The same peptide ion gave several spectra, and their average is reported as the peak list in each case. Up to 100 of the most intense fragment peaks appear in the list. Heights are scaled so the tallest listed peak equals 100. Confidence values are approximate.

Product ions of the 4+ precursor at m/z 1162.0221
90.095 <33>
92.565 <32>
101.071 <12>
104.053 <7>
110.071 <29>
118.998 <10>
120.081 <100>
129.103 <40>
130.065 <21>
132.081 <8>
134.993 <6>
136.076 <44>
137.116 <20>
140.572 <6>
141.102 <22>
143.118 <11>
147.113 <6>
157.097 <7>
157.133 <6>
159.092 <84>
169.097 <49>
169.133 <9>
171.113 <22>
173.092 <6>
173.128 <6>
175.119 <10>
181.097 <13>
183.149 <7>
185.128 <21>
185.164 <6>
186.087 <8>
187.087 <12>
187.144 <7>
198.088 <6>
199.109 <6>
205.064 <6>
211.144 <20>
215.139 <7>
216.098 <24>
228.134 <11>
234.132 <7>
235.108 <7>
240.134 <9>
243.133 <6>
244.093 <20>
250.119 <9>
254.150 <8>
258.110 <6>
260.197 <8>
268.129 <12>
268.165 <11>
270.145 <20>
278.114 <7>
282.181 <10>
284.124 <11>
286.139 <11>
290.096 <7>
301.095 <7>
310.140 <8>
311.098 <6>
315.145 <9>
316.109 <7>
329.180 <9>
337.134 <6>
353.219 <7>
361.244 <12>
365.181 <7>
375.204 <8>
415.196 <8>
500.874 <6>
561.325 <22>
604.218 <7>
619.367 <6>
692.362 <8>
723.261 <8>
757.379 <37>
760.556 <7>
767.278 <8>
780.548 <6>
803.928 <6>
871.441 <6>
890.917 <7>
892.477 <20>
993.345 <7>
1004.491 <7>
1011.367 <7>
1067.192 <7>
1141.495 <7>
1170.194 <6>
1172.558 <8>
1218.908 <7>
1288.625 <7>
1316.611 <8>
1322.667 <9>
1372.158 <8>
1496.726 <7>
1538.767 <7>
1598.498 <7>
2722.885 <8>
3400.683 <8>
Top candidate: AGWCADYN[+0.9840]EPTSFLNTMLSNSSMNTAHYKSPAFDSIMAETLK (75%); alternatively AGWCADYNEPTSFLN[+0.9840]TMLSNSSMNTAHYKSPAFDSIMAETLK (10%)
These differ only in where the modification sits.
Protein's organism: Escherichia coli
Assigned peaks, assuming the first: 147.113 y1; 260.197 y2; 361.244 y3; 561.325 y5; 692.362 y6; 892.477 y8; 1322.667 y12; 1372.158 y25^2+; 315.145 b3; 604.218 b6; 767.278 b7; 129.103 y1-18; 993.345 b9-18; 101.071 a2; 268.129 PTS-18 internal; 286.139 PTS internal; 329.180 LNT internal; 375.204 FLN internal; 104.053 immonium M; 110.071 immonium H; 120.081 immonium F; 136.076 immonium Y; 159.092 immonium W

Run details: The sample analysed here came from Escherichia coli. Fragmentation by HCD.